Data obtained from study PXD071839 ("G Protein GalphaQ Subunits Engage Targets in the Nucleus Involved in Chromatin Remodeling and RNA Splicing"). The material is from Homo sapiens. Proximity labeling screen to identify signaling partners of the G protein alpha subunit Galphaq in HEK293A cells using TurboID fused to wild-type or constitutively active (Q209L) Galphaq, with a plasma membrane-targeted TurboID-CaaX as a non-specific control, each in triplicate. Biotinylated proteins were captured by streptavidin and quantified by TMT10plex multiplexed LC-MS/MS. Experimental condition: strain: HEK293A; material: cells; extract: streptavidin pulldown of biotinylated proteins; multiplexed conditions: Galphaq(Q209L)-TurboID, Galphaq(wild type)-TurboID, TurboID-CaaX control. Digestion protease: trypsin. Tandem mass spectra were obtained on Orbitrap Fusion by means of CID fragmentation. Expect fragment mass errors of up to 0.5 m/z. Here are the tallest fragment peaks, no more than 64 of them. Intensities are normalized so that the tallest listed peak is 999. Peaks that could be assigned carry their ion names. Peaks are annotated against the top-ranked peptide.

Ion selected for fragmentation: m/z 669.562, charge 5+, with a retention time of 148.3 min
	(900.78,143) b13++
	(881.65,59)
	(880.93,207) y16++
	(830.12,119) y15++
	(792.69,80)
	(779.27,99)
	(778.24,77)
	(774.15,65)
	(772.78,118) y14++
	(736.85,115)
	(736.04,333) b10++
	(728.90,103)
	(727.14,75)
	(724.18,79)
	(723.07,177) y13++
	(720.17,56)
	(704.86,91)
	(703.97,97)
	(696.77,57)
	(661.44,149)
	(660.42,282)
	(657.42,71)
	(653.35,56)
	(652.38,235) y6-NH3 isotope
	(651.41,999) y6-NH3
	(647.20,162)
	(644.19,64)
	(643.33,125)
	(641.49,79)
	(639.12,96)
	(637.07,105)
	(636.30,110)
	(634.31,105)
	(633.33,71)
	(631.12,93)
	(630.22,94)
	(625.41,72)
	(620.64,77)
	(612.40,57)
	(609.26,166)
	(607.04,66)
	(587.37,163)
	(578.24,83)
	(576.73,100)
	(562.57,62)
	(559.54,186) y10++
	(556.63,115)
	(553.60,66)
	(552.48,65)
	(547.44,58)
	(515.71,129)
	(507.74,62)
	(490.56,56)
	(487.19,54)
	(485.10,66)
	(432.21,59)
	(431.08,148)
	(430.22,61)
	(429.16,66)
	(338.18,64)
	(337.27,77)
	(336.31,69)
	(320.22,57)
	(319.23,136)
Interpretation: (tmtpro)-LQVEHTVTEEITDVDLVHAQIHVAEGR selected as M+1 [moderate]; or (tmtpro)-LQVEHTVTEEITDVDLVHAQ(deam)IHVAEGR [very weak]